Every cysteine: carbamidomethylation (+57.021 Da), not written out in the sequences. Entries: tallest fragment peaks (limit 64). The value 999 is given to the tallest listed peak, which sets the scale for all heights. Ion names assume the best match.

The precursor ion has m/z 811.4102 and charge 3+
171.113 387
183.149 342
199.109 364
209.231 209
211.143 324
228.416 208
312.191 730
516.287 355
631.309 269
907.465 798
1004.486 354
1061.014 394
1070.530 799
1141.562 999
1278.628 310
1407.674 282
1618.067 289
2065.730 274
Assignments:
516.287  y(4)+
631.309  y(5)+ +D
907.465  y(7)+ +YI
1070.530  y(8)+ +Y
1141.562  y(9)+ +A
1278.628  y(10)+ +H
1407.674  y(11)+ +E
1004.486  y(16)++
1061.014  y(17)++ +L
199.109  b(2)+ +TP
312.191  b(3)+ +I
171.113  a(2)+
183.149  int. PI-CO
211.143  int. PI
Call: TPILTVDVWEHAYYIDVQNR (prob. 99%)
PTMs: none; Molecular formula: C112H166N28O33; Calculated monoisotopic mass: 2431.2172 Da; Intensity explained: 87%; Bond coverage: 10 of 19; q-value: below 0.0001

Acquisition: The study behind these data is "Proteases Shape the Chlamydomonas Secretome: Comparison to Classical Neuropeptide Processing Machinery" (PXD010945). The analysed material came from Chlamydomonas reinhardtii. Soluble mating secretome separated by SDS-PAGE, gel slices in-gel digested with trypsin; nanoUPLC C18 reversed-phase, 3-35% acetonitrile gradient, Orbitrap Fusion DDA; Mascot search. Sample details: material: soluble secretome of mating gametes; extract: SDS-PAGE gel slice, tryptic digest. The protease used was trypsin. Measurements were performed with Orbitrap Fusion as the instrument.